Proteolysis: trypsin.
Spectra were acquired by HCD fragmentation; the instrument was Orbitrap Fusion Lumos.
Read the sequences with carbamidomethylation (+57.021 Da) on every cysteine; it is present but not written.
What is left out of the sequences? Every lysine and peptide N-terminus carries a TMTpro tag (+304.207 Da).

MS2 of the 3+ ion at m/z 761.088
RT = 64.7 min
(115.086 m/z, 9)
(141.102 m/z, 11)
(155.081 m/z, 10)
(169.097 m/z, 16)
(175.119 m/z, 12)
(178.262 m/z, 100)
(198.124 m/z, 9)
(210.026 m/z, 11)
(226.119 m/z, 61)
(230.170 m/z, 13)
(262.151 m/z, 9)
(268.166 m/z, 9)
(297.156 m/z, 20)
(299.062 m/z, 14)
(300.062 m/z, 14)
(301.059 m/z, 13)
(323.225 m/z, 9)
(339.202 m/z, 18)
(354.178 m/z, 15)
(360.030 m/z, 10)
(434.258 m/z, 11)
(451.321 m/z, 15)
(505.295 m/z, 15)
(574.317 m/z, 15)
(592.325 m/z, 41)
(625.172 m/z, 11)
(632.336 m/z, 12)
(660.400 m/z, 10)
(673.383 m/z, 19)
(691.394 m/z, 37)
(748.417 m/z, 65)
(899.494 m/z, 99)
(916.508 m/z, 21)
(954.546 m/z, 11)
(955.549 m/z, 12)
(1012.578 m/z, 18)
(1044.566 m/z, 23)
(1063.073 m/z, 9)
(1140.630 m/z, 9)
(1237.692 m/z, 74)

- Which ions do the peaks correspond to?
  899.494 y8 | 1237.692 y11 | 748.417 b5 | 226.119 int. QP | 592.325 b3 | 691.394 b4 | 1044.566 b8 | 916.508 b7 | 297.156 int. PAQ | 673.383 b4-H2O | 339.202 int. PQL | 1012.578 y9 | 169.097 int. PA | 505.295 b2 | 574.317 b3-H2O | 354.178 int. QPQ | 175.119 y1 | 632.336 y5 | 434.258 b1 | 141.102 int. PA-CO | 155.081 int. GP | 1140.630 y10 | 198.124 int. QP-CO | 268.166 int. PAV | 262.151 y2

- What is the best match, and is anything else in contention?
  EASVGPAQPQLPAVLQESR
Conf.: 99%

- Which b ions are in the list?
  b1, b2, b3, b4, b5, b7 and b8.

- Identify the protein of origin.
  2-oxoglutarate dehydrogenase-like, mitochondrial (Ogdhl, E9Q7L0), residues 80 to 98.